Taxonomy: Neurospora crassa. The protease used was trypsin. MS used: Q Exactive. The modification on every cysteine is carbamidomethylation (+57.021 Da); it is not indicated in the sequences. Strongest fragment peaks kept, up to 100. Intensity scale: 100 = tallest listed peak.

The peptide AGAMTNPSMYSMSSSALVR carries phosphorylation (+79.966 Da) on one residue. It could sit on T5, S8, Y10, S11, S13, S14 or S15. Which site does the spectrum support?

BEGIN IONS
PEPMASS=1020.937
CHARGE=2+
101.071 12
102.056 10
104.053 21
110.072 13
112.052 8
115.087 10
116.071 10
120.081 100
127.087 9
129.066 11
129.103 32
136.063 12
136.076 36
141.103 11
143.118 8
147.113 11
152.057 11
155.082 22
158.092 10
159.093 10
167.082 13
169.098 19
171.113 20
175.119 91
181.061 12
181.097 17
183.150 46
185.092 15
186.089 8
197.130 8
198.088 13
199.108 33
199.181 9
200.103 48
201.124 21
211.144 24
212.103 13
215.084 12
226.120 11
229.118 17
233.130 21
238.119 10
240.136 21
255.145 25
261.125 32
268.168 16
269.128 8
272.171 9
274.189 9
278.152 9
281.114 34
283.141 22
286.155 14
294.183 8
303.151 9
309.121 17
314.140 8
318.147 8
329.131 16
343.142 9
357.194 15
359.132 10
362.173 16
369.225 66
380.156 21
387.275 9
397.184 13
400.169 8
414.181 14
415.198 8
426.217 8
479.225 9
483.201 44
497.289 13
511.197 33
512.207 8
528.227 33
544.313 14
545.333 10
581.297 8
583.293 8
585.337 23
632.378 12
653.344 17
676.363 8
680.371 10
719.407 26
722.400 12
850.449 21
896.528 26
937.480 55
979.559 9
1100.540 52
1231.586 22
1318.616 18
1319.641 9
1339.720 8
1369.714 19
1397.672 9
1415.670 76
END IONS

The modification must be on T5, not on S8, to fit y12 at 1318.616 and y13 at 1415.670. Localization to T5 is in line with y10 at 1100.540, y11 at 1231.586 and y13 at 1415.670; localization to Y10 is not. The assignment to T5 agrees with y9 at 937.480, y10 at 1100.540 and y13 at 1415.670, while the assignment to S11 does not. With the modification at T5, the peptide reads AGAMT[Phospho]NPSMYSMSSSALVR.

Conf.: high
Peak assignments: [(175.119, "y1"), (274.189, "y2"), (387.275, "y3"), (632.378, "y6"), (719.407, "y7"), (850.449, "y8"), (937.480, "y9"), (1100.540, "y10"), (1231.586, "y11"), (1318.616, "y12"), (1415.670, "y13"), (129.066, "b2"), (200.103, "b3"), (158.092, "y1-NH3"), (1397.672, "y13-H2O"), (414.181, "b5-H3PO4"), (528.227, "b6-H3PO4"), (101.071, "a2"), (104.053, "immonium M"), (136.076, "immonium Y")]